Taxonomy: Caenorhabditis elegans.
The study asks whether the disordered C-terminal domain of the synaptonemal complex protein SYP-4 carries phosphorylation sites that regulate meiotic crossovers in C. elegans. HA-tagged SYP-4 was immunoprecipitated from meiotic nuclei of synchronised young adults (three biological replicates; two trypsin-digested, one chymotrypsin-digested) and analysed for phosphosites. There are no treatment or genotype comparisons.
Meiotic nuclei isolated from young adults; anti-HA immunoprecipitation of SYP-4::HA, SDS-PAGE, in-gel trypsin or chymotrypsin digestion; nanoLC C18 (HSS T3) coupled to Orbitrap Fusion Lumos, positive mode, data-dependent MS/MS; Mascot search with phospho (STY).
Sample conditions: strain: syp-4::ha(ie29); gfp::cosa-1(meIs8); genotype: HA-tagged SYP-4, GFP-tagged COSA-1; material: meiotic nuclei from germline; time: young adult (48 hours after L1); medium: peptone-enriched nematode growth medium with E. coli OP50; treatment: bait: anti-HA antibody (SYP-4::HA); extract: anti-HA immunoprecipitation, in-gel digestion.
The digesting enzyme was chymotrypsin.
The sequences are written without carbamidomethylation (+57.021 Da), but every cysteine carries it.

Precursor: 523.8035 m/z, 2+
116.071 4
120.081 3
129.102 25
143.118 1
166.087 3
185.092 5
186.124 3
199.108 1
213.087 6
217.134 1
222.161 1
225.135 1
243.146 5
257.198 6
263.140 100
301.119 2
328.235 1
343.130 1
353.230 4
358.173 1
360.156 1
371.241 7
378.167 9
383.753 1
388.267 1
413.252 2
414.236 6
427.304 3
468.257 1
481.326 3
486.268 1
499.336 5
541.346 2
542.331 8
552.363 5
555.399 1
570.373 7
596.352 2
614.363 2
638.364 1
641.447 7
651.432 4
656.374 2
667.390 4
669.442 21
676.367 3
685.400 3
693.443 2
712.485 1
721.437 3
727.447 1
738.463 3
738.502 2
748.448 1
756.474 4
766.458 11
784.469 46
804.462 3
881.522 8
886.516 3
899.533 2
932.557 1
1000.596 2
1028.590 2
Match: GGKKKAVDPF
Estimated probability: 99%
Alternative assignments: none found
PTMs: none; Cleavage: one end was not made by the enzyme
Fragment ions: y(1) (166.087) | y(2) (263.140) | y(3) (378.167) | y(6) (676.367) | y(7) (804.462) | y(8) (932.557) | b(3) (243.146) | b(4) (371.241) | b(5) (499.336) | b(6) (570.373) | b(7) (669.442) | b(8) (784.469) | b(9) (881.522) | y(3)-H2O (360.156) | b(3)-H2O (225.135) | b(4)-H2O (353.230) | b(5)-H2O (481.326) | b(6)-H2O (552.363) | b(7)-H2O (651.432) | b(8)-H2O (766.458) | a(7) (641.447) | a(8) (756.474) | int(DP-CO) (185.092) | int(GK) (186.124) | int(DP) (213.087) | int(KK) (257.198) | int(KKA) (328.235) | int(KAVD) (414.236) | int(KKAV) (427.304) | F immonium (120.081)